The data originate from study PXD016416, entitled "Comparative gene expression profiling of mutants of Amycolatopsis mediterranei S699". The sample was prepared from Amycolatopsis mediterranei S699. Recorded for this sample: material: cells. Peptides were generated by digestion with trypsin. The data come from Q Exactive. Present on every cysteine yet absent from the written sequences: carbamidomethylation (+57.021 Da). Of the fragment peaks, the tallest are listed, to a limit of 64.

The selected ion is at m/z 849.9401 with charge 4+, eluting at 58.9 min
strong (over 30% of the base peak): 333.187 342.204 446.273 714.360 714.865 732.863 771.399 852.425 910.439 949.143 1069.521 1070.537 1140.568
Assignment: IVELVNPDHTFVDLTYLTGSIEEHLDLTGR
P(correct): 60%
Other candidates: something else (confidence 40%)
Measured neutral mass: 3395.731 Da
Annotation: y3 333.187, b3 342.204, y4 446.273, y13 2+ 714.360, y15 2+ 852.425, y24 3+ 910.439, y9 1069.521